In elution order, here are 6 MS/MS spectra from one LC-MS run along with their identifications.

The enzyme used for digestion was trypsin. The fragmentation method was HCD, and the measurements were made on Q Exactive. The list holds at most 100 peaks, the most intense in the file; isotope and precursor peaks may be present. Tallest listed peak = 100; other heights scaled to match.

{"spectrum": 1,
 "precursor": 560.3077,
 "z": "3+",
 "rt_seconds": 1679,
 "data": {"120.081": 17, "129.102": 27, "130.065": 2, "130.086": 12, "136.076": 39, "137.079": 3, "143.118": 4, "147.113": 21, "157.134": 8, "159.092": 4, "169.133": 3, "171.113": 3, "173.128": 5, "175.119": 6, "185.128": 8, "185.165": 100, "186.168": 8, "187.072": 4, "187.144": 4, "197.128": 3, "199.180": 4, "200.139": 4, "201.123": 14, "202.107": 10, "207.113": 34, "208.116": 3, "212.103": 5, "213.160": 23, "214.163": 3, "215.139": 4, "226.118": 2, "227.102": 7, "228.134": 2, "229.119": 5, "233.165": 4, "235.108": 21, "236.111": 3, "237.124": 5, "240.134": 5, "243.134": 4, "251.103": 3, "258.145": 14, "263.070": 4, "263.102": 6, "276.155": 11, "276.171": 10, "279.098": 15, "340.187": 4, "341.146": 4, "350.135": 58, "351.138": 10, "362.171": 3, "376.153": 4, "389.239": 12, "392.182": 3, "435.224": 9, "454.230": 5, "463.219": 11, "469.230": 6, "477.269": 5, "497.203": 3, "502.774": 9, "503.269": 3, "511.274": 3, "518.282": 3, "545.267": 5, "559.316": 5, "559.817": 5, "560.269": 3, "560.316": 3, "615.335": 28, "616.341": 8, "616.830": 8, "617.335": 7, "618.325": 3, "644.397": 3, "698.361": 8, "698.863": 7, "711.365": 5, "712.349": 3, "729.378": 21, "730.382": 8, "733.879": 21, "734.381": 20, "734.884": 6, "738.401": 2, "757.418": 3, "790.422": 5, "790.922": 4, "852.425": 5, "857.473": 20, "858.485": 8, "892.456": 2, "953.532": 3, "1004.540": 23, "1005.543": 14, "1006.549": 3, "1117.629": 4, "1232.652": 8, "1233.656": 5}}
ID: VIAYDIFKNPELEK
Confidence: secure
Other candidates: -
Modified residues: none
Elemental formula: C79H123N17O23
Bonds covered: 13 of 13
Neutral mass: 1677.901 Da
Residues the ladder does not order: none
Fragment annotation:
- 147.11: y1
- 276.16: y2
- 389.24: y3
- 518.28: y4
- 615.34: y5
- 729.38: y6
- 857.47: y7
- 1004.54: y8
- 502.77: y8(2+)
- 1117.63: y9
- 1232.65: y10
- 616.83: y10(2+)
- 698.36: y11(2+)
- 733.88: y12(2+)
- 790.42: y13(2+)
- 213.16: b2
- 129.10: y1-H2O
- 130.09: y1-NH3
- 258.15: y2-H2O
- 711.37: y6-H2O
- 712.35: y6-NH3
- 185.17: a2
- 157.13: int IA-CO
- 185.13: int IA
- 201.12: int DI-CO
- 207.11: int AY-CO
- 212.10: int NP
- 215.14: int EL-CO
- 227.10: int PE
- 229.12: int DI
- 235.11: int AY
- 243.13: int EL
- 251.10: int YD-CO
- 276.17: int FK
- 279.10: int YD
- 340.19: int PEL
- 341.15: int NPE
- 350.14: int AYD
- 392.18: int YDI
- 454.23: int NPEL
- 463.22: int IAYD
- 469.23: int PELE
- 120.08: imm. F
- 136.08: imm. Y
- 137.08: imm. Y+i
- 186.17: a2+i
- 208.12: int AY-CO+i
- 214.16: b2+i
- 236.11: int AY+i
- 351.14: int AYD+i
- 616.34: y5+i
- 617.34: y10(2+)+i
- 698.86: y11(2+)+i
- 730.38: y6+i
- 734.38: y12(2+)+i
- 734.88: y12(2+)+2i
- 790.92: y13(2+)+i
- 858.49: y7+i
- 1005.54: y8+i
- 1006.55: y8+2i
- 1233.66: y10+i

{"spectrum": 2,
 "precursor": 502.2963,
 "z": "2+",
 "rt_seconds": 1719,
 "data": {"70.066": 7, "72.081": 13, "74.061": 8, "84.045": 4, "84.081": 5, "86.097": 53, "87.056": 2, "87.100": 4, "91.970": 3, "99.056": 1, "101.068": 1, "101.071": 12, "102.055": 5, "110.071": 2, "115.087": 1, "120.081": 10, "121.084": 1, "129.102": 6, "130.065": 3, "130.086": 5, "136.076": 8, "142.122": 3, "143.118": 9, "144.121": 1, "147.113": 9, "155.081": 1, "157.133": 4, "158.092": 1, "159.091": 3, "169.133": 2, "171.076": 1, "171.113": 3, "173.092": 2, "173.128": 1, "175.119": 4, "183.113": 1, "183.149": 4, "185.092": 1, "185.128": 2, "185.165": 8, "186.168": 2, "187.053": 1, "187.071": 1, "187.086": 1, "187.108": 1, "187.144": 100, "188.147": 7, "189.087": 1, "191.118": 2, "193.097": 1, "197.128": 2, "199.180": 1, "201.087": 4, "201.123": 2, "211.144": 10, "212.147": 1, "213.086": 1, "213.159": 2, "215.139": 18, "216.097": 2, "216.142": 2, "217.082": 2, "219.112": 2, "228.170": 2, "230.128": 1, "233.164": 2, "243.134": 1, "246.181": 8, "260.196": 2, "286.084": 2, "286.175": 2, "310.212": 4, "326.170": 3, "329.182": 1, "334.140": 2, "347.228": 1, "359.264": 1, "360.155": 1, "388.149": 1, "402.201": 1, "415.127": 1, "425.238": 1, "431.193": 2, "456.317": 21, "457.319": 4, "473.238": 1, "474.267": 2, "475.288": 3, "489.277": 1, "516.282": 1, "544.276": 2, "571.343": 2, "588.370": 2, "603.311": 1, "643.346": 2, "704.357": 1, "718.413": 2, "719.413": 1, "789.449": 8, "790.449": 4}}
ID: TLAFDPLVK
Confidence: secure
Other candidates: -
Modified residues: none
Elemental formula: C48H78N10O13
Bonds covered: 7 of 8
Neutral mass: 1002.578 Da
Residues the ladder does not order: T1-L2
Fragment annotation:
- 147.11: y1
- 246.18: y2
- 359.26: y3
- 456.32: y4
- 571.34: y5
- 718.41: y6
- 789.45: y7
- 215.14: b2
- 286.18: b3
- 129.10: y1-H2O
- 130.09: y1-NH3
- 228.17: y2-H2O
- 197.13: b2-H2O
- 74.06: a1
- 187.14: a2
- 157.13: int LA-CO
- 183.15: int PL-CO
- 185.09: int DP-CO
- 185.13: int LA
- 185.17: int LV-CO
- 191.12: int AF-CO
- 211.14: int PL
- 213.09: int DP
- 213.16: int LV
- 219.11: int AF
- 310.21: int PLV
- 326.17: int DPL
- 334.14: int AFD
- 360.16: int FDP
- 425.24: int DPLV
- 431.19: int AFDP
- 473.24: int FDPL
- 70.07: imm. P
- 72.08: imm. V
- 84.08: imm. K-NH3
- 86.10: imm. L/I
- 120.08: imm. F
- 87.10: imm. L/I+i
- 121.08: imm. F+i
- 186.17: int LV-CO+i
- 188.15: a2+i
- 212.15: int PL+i
- 216.14: b2+i
- 457.32: y4+i
- 719.41: y6+i
- 790.45: y7+i

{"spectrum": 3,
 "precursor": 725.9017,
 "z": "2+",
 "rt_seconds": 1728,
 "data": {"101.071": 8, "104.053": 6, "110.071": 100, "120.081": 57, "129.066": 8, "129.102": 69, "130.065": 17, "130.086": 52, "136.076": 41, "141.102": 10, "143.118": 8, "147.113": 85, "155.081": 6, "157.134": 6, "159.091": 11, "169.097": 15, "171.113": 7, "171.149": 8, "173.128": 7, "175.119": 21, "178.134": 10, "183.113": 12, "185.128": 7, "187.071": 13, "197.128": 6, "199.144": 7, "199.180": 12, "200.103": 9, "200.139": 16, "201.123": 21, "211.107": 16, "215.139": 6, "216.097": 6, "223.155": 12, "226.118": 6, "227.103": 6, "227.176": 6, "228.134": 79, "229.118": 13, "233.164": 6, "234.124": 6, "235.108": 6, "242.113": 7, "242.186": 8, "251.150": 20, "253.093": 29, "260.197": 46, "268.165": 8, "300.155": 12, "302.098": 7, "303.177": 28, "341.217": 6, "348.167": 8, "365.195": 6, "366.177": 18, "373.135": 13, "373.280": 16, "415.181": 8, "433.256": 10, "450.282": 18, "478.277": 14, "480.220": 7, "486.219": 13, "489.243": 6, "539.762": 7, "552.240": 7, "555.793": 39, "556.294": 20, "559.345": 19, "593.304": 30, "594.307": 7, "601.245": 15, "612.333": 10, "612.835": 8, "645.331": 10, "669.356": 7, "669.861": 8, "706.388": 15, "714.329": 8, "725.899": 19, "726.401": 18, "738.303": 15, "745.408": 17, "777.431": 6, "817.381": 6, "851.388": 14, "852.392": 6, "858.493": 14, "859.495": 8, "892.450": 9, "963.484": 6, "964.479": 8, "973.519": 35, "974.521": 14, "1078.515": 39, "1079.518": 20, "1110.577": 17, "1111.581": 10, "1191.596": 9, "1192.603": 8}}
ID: INLHDIADADIIK
Confidence: secure
Other candidates: -
Modified residues: none
Elemental formula: C64H107N17O21
Bonds covered: 12 of 12
Neutral mass: 1449.789 Da
Residues the ladder does not order: none
Fragment annotation:
- 147.11: y1
- 260.20: y2
- 373.28: y3
- 559.35: y5
- 745.41: y7
- 858.49: y8
- 973.52: y9
- 1110.58: y10
- 555.79: y10(2+)
- 612.33: y11(2+)
- 669.36: y12(2+)
- 228.13: b2
- 341.22: b3
- 478.28: b4
- 593.30: b5
- 706.39: b6
- 777.43: b7
- 892.45: b8
- 963.48: b9
- 1078.52: b10
- 539.76: b10(2+)
- 1191.60: b11
- 129.10: y1-H2O
- 130.09: y1-NH3
- 242.19: y2-H2O
- 211.11: b2-NH3
- 200.14: a2
- 450.28: a4
- 725.90: prec(2+)
- 157.13: int IA-CO
- 185.13: int IA
- 187.07: int AD
- 199.18: int II-CO
- 201.12: int DI-CO
- 223.16: int LH-CO
- 227.18: int II
- 229.12: int DI
- 251.15: int LH
- 253.09: int HD
- 300.16: int DIA
- 302.10: int DAD
- 365.20: int NLH
- 366.18: int LHD
- 373.14: int ADAD
- 415.18: int DIAD
- 480.22: int NLHD
- 110.07: imm. H
- 556.29: y10(2+)+i
- 594.31: b5+i
- 612.84: y11(2+)+i
- 669.86: y12(2+)+i
- 726.40: prec(2+)+i
- 859.50: y8+i
- 974.52: y9+i
- 1079.52: b10+i
- 1111.58: y10+i
- 1192.60: b11+i

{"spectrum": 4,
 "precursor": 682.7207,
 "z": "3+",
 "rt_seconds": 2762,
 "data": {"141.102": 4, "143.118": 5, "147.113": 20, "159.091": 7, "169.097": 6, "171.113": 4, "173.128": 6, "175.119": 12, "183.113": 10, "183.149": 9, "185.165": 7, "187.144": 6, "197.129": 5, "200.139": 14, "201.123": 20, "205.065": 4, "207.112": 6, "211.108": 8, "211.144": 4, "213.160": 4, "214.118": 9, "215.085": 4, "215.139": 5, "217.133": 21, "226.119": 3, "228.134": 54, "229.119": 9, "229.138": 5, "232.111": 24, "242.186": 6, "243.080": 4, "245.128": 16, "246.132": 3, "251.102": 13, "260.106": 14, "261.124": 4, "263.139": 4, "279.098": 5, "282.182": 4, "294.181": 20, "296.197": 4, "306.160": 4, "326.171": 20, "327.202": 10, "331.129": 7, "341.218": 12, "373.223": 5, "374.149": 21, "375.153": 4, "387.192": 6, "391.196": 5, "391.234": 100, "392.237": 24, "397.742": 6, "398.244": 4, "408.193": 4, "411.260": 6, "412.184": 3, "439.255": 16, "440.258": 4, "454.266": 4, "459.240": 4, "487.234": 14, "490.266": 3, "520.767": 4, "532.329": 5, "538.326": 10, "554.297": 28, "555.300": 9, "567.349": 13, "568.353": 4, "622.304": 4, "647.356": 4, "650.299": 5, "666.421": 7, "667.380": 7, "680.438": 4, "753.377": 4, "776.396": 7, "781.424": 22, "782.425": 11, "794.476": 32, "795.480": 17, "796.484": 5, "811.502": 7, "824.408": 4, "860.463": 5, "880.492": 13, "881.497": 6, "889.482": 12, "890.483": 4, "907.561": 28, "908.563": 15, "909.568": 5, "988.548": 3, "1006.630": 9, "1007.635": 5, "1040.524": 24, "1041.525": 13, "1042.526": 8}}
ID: LNIKPIDLVC[Carbamidomethyl]VNLYPFK
Confidence: secure
Other candidates: -
Modified residues: carbamidomethylation on C10
Elemental formula: C97H156N22O24S
Bonds covered: 12 of 16
Neutral mass: 2045.140 Da
Residues the ladder does not order: L1-N2, K4-D7
Fragment annotation:
- 147.11: y1
- 294.18: y2
- 391.23: y3
- 554.30: y4
- 667.38: y5
- 781.42: y6
- 880.49: y7
- 1040.52: y8
- 520.77: y8(2+)
- 228.13: b2
- 341.22: b3
- 794.48: b7
- 397.74: b7(2+)
- 907.56: b8
- 1006.63: b9
- 373.22: y3-H2O
- 211.11: b2-NH3
- 200.14: a2
- 183.15: int PI-CO
- 185.17: int LV-CO
- 201.12: int ID-CO
- 211.14: int PI
- 213.16: int LV
- 214.12: int VN
- 217.13: int PF-CO
- 229.12: int ID
- 232.11: int VC[Carbamidomethyl]-CO
- 242.19: int IK
- 245.13: int PF
- 260.11: int VC[Carbamidomethyl]
- 261.12: int YP
- 326.17: int PID
- 327.20: int VNL
- 374.15: int C[Carbamidomethyl]VN
- 391.20: int NLY
- 408.19: int YPF
- 439.26: int PIDL
- 454.27: int KPID
- 487.23: int C[Carbamidomethyl]VNL
- 490.27: int VNLY
- 538.33: int PIDLV
- 229.14: b2+i
- 246.13: int PF+i
- 375.15: int C[Carbamidomethyl]VN+i
- 392.24: y3+i
- 398.24: b7(2+)+i
- 440.26: int PIDL+i
- 555.30: y4+i
- 782.43: y6+i
- 795.48: b7+i
- 796.48: b7+2i
- 881.50: y7+i
- 908.56: b8+i
- 909.57: b8+2i
- 1007.64: b9+i
- 1041.53: y8+i
- 1042.53: y8+2i

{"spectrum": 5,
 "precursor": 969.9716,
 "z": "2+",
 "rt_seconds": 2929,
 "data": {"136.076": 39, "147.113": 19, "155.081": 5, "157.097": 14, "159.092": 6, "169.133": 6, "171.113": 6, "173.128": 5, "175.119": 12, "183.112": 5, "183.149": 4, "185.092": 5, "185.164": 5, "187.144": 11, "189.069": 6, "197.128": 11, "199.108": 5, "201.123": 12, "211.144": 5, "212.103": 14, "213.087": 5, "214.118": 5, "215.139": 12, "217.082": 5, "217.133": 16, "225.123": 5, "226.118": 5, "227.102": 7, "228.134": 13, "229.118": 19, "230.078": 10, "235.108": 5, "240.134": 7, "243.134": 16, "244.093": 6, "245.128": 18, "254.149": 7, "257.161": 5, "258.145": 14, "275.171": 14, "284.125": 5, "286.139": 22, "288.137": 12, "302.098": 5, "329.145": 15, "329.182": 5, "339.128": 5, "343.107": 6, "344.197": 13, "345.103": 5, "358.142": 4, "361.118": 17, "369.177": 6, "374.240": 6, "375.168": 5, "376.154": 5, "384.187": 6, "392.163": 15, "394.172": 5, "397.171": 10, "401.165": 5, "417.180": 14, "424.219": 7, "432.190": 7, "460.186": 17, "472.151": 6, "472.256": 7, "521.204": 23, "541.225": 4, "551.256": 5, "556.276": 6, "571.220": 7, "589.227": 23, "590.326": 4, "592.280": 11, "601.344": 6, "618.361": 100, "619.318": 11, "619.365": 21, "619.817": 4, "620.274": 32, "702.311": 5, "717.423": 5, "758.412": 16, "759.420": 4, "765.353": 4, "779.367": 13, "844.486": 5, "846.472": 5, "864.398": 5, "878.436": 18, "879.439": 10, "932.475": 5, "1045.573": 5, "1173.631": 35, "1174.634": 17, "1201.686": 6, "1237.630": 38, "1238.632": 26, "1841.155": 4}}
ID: GDMGVEIPFM[Oxidation]EVPFVQK
Confidence: secure
Other candidates: -
Modified residues: oxidation on M10
Elemental formula: C88H135N19O26S2
Bonds covered: 10 of 16
Neutral mass: 1937.929 Da
Residues the ladder does not order: G1-G4, P8-M10, P13-F14
Fragment annotation:
- 147.11: y1
- 275.17: y2
- 374.24: y3
- 618.36: y5
- 717.42: y6
- 846.47: y7
- 1237.63: y10
- 619.32: y10(2+)
- 361.12: b4
- 460.19: b5
- 589.23: b6
- 702.31: b7
- 257.16: y2-H2O
- 258.15: y2-NH3
- 1173.63: y10-CH4SO
- 343.11: b4-H2O
- 571.22: b6-H2O
- 432.19: a5
- 286.14: int GVE
- 288.14: int MGV
- 344.20: int VPF
- 358.14: int M[Oxidation]EV-H2O
- 376.15: int M[Oxidation]EV
- 392.16: int PFM[Oxidation]
- 417.18: int MGVE
- 472.26: int PFVQ
- 521.20: int PFM[Oxidation]E
- 620.27: int PFM[Oxidation]EV
- 619.37: y5+i
- 619.82: y10(2+)+i
- 1174.63: y10-CH4SO+i
- 1238.63: y10+i

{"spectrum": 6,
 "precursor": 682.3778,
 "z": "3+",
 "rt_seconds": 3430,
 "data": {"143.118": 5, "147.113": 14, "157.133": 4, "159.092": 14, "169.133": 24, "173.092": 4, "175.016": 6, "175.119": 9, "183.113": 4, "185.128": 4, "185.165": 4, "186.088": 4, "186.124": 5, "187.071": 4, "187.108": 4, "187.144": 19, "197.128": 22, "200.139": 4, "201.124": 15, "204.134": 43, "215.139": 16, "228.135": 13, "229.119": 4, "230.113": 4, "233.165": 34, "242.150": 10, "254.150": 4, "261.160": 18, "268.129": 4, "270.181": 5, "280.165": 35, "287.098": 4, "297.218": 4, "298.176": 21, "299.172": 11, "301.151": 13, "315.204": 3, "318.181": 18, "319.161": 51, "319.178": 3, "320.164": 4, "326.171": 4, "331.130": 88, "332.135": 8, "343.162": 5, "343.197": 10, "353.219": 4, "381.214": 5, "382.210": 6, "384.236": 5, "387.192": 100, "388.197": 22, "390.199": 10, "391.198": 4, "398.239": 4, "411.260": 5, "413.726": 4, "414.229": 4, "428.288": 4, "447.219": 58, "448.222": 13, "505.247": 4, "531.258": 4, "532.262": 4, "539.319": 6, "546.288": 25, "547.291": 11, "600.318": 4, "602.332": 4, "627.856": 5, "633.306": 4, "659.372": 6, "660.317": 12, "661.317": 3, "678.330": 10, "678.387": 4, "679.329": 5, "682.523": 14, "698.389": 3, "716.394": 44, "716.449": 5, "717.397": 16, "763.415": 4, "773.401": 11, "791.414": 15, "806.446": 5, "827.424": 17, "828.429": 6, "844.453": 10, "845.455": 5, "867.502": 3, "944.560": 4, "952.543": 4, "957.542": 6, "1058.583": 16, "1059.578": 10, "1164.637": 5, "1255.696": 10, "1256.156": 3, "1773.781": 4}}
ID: IFGMTAGLPVTLEGLVGANGK
Confidence: secure
Other candidates: -
Modified residues: none
Elemental formula: C92H153N23O27S
Bonds covered: 9 of 20
Neutral mass: 2044.112 Da
Residues the ladder does not order: I1-F2, M4-G7, P9-V10, E13-N19
Fragment annotation:
- 147.11: y1
- 204.13: y2
- 844.45: y9
- 957.54: y10
- 1058.58: y11
- 627.86: y13(2+)
- 261.16: b2
- 318.18: b3
- 678.33: b7
- 791.41: b8
- 186.12: y2-H2O
- 187.11: y2-NH3
- 301.15: y3-NH3
- 698.39: y8-NH3
- 827.42: y9-NH3
- 413.73: y9-H2O(2+)
- 660.32: b7-H2O
- 773.40: b8-H2O
- 233.17: a2
- 763.42: a8
- 228.14: int VGA
- 230.11: int TAG
- 242.15: int AGL
- 270.18: int GLV
- 280.17: int PVT-H2O
- 298.18: int PVT
- 343.20: int TAGL
- 411.26: int LPVT
- 414.23: y9-H2O(2+)+i
- 661.32: b7-H2O+i
- 679.33: b7+i
- 828.43: y9-NH3+i
- 845.46: y9+i
- 1059.58: y11+i